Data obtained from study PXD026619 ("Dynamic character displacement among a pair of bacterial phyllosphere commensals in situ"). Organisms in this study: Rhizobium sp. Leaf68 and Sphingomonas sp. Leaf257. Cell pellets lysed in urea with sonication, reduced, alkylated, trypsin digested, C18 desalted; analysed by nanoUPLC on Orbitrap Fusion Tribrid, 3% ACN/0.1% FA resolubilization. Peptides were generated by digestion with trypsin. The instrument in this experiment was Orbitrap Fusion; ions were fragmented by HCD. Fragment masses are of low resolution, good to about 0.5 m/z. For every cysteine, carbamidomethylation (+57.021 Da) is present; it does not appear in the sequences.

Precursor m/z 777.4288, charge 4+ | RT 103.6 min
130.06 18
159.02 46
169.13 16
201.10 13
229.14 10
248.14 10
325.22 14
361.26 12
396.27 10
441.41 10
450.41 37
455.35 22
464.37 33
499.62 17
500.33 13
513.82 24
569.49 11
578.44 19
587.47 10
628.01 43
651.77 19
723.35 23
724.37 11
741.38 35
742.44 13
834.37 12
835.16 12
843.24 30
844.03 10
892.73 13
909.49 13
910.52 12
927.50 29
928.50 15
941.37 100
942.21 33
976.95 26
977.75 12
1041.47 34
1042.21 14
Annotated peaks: 248.14 [y2] | 361.26 [y3] | 587.47 [y5] | 843.24 [y15²⁺] | 892.73 [y16²⁺] | 941.37 [y17²⁺] | 628.01 [y17³⁺] | 976.95 [y18²⁺] | 651.77 [y18³⁺] | 1041.47 [y19²⁺] | 229.14 [b2] | 741.38 [b7] | 927.50 [b8] | 464.37 [b8²⁺] | 578.44 [b10²⁺] | 130.06 [y1-NH3] | 325.22 [b3-H2O] | 723.35 [b7-H2O] | 909.49 [b8-H2O] | 201.10 [a2] | 513.82 [b9²⁺ or y14-H2O³⁺] | 569.49 [y5-H2O or b10-H2O²⁺] | 159.02 [W immonium] | 724.37 [b7-H2O isotope] | 742.44 [b7 isotope] | 928.50 [b8 isotope]
Possible identities:
- EVNRGGQWVEAPVQAATIQKLEDIILTK: 0.90
Mods: none | Chemical formula: C138H228N38O43